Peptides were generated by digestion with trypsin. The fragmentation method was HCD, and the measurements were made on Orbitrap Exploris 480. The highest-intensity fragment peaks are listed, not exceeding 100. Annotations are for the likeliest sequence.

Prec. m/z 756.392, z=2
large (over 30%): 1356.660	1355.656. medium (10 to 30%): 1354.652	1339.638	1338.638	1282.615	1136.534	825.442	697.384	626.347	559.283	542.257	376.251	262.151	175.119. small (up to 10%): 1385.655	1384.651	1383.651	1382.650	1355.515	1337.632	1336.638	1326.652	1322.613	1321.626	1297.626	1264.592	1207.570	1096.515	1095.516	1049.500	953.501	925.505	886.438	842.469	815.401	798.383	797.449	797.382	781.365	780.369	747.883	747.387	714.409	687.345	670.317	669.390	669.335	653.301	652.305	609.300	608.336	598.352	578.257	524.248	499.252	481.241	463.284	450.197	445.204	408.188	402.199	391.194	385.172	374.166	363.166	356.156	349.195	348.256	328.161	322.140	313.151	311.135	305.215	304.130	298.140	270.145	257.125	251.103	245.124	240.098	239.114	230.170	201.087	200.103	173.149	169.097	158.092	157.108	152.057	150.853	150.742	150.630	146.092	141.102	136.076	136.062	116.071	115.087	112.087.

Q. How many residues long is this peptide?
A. It contains 11 residues.

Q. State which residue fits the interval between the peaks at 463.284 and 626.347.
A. Gap of 163.063 observed, consistent with residue mass 163.063 for tyrosine (Y).

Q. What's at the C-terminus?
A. It is arginine (R).

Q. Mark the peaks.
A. 175.12 [y1] | 262.15 [y2] | 391.19 [y3] | 559.28 [y5] | 687.35 [y6] | 815.40 [y7] | 886.44 [y8] | 1049.50 [y9] | 1136.53 [y10] | 376.25 [b1] | 463.28 [b2] | 626.35 [b3] | 697.38 [b4] | 825.44 [b5] | 953.50 [b6] | 157.11 [y1-H2O] | 158.09 [y1-NH3] | 245.12 [y2-NH3] | 374.17 [y3-NH3] | 445.20 [y4-NH3] | 542.26 [y5-NH3] | 669.34 [y6-H2O] | 670.32 [y6-NH3] | 797.38 [y7-H2O] | 608.34 [b3-H2O] | 348.26 [a1] | 598.35 [a3] | 669.39 [a4] | 797.45 [a5] | 925.51 [a6] | 747.39 [prec-H2O^2] | 747.88 [prec-NH3^2] | 298.14 [internal PAE] | 304.13 [internal SYA-H2O] | 322.14 [internal SYA] | 328.16 [internal AQQ] | 363.17 [internal YAQ] | 385.17 [internal PAES] | 450.20 [internal SYAQ] | 112.09 [R-NH3 immonium] | 136.08 [Y immonium] | 305.22 [cleaved tag]

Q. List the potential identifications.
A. (tmtpro)-ASYAQQPAESR [near certain]

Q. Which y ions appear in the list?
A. y1, y2, y3, y5, y6, y7, y8, y9 and y10.

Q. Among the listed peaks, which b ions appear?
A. b1, b2, b3, b4, b5 and b6.